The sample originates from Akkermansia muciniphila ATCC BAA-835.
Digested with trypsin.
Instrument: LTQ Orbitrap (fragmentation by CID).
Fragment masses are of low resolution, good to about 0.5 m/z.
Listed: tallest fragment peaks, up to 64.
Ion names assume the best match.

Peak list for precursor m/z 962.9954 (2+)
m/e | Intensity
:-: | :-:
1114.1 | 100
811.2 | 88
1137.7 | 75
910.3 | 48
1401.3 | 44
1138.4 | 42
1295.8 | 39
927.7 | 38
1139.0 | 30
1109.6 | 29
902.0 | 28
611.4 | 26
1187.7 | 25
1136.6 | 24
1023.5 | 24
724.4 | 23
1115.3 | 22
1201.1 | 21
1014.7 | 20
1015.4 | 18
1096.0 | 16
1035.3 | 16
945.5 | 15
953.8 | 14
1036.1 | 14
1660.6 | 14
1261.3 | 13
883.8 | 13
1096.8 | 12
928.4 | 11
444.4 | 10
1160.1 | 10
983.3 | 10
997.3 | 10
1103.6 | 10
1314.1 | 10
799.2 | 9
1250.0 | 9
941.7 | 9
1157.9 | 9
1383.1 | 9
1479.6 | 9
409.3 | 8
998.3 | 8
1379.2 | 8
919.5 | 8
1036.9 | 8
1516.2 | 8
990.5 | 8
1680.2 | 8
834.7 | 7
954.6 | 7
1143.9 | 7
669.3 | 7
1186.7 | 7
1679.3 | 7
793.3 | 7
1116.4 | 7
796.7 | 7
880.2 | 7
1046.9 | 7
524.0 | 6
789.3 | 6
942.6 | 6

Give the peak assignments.
y(3): 409.3
y(4): 524.0
y(5): 611.4
y(6): 724.4
y(7): 811.2
y(8): 910.3
y(9): 1023.5
y(10): 1136.6
y(13): 1479.6
b(7): 789.3
b(9): 1015.4
y(7)-H2O: 793.3
b(9)-H2O: 997.3
p-H2O 2+: 953.8

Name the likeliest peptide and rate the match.
MDAQTEILLVSLSDYAR [good, 90%]

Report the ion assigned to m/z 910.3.
The ion observed at m/z 910.3 is y(8). It represents the last 8 residues (VSLSDYAR), charge 1+.

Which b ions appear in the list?
b7 and b9.

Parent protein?
Non-specific serine/threonine protein kinase (Amuc_1769, B2UMN1), residues 287 to 303.